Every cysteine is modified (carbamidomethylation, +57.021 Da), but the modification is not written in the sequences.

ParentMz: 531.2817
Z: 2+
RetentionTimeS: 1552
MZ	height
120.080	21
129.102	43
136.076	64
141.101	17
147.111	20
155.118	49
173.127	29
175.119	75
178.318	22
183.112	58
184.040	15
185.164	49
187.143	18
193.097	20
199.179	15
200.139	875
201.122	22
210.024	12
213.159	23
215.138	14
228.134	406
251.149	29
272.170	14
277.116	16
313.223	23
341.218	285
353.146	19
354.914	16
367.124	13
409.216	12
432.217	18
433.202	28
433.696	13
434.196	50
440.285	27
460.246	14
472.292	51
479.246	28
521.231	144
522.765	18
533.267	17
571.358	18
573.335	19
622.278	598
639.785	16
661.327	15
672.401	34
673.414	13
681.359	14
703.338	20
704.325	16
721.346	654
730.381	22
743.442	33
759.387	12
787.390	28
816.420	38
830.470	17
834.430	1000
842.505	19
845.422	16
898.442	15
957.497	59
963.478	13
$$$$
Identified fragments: y1 +R at 175.12, y4 +GSD at 434.20, y5 +S at 521.23, y6 +T at 622.28, y7 +V at 721.35, y8 +L at 834.43, b2 +NI at 228.13, b3 +L at 341.22, b4 +V at 440.29, y7-18 at 703.34, y7-17 at 704.33, y8-18 at 816.42, a2 at 200.14, a3 at 313.22, prec-17(2+) at 522.77, internal VT-28 at 173.13, internal VT-18 at 183.11, internal LV-28 at 185.16, internal VT at 201.12, internal LV at 213.16
Top hit: NILVTSGSDR
Reliability: 0.99
Elemental formula: C43H76N14O17
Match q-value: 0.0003
Measured neutral mass: 1060.549 Da
Order taken from the database: N1-I2, G7-D9

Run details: Digestion protease: trypsin. MS2 spectra: HCD, acquired on LTQ Orbitrap Elite.